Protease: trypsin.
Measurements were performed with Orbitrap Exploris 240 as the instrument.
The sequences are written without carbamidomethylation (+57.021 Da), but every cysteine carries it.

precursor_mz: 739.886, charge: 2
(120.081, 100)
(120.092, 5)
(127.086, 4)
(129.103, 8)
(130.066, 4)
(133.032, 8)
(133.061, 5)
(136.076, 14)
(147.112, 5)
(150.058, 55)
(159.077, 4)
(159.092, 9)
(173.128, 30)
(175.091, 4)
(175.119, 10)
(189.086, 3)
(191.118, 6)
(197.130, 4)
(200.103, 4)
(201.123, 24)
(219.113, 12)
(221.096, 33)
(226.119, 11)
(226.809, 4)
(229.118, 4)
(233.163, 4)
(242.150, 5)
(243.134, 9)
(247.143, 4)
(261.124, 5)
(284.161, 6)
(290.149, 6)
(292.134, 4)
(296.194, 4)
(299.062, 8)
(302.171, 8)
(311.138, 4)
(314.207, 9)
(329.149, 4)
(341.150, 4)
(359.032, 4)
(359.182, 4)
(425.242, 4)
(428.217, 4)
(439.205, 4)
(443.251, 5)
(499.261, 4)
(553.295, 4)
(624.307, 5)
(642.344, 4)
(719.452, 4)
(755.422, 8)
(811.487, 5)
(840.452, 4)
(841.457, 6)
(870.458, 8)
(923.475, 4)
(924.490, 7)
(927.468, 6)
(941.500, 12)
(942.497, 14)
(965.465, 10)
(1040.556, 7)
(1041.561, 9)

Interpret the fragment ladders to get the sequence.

The precursor's neutral mass is 1477.757 Da, given m/z 739.886 and charge 2+.

The y-ion series, read from the C-terminus, with a start of 19.018 (water plus a proton):
y1 150.058: +131.040 = M
y2 221.096: +71.038 = A
y3 292.134: +71.038 = A
y4 439.205: +147.071 = F
y? 965.465: +526.260 = a gap, left open
End of the y ladder to MH+: 513.30 = a gap, left open

b series | from N-terminus | start H+ (1.007):
b2 201.123: +200.116 = a gap (could be L/I + S, or T + V, in either order)
b3 314.207: +113.084 = L/I
b4 443.251: +129.044 = E
b6 642.344: +199.093 = a gap (could be A + Q, in either order)
b7 755.422: +113.078 = L/I
b8 870.458: +115.036 = D
b9 941.500: +71.042 = A
b10 1040.556: +99.056 = V

Across the two ladders, b 443.251 to the complement of y 965.465: 71.06 = A
Across the two ladders, b 642.344 to the complement of y 965.465: 128.04 = Q

Partial sequence: [200.116 Da]LEAQLDAVFAAM. Mass does not tell L from I, so L stands for either.

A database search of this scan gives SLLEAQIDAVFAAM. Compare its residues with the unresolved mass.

Gap 200.116 -> SL (200.116)
Peptide mass: 1477.749 Da (calculated).

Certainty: 99%
Explained peaks:
| m/z | ion |
|---|---|
| 120.08 | imm. F |
| 150.06 | y1 |
| 173.13 | a2 |
| 191.12 | int(FA-CO) |
| 200.10 | int(AQ) |
| 201.12 | b2 |
| 219.11 | int(FA) |
| 221.10 | y2 |
| 229.12 | int(ID) |
| 242.15 | int(QI) |
| 243.13 | int(LE) |
| 247.14 | int(VF) |
| 290.15 | int(FAA) |
| 292.13 | y3 |
| 296.19 | b3-H2O |
| 311.14 | int(EAQ-H2O) |
| 314.21 | b3 |
| 329.15 | int(EAQ) |
| 425.24 | b4-H2O |
| 428.22 | int(AQID) |
| 439.21 | y4 |
| 443.25 | b4 |
| 642.34 | b6 |
| 755.42 | b7 |
| 870.46 | b8 |
| 923.48 | b9-H2O |
| 941.50 | b9 |
| 942.50 | b9 13C |
| 965.47 | y9 |
| 1040.56 | b10 |
| 1041.56 | b10 13C |